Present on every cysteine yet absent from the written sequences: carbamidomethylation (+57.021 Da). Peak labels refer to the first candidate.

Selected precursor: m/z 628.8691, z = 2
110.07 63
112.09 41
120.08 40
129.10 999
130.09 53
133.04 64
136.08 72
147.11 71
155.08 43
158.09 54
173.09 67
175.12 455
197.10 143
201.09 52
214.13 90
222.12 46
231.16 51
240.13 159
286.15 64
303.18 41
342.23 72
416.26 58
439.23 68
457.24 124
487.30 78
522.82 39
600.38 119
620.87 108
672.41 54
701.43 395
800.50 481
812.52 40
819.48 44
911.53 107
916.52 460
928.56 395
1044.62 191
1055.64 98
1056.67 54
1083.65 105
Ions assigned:
175.12  y1 +R
303.18  y2 +Q
416.26  y3 +L
487.30  y4 +A
600.38  y5 +L
701.43  y6 +T
800.50  y7 +V
928.56  y8 +Q
201.09  b2 +AE
457.24  b4 +KQ
158.09  y1-NH3
286.15  y2-NH3
911.53  y8-NH3
439.23  b4-H2O
173.09  a2
112.09  Imm-R-NH3
Putative peptide: AEKQVTLALQR, 0.99
Theoretical neutral mass: 1255.7248 Da
Bonds covered: 9 of 10
Neutral mass: 1255.724 Da

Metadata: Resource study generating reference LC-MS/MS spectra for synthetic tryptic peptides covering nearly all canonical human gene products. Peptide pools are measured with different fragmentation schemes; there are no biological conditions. Sample details: run type: standard. Precursor fragmentation: HCD. No biological sample was used; the peptides were synthesised.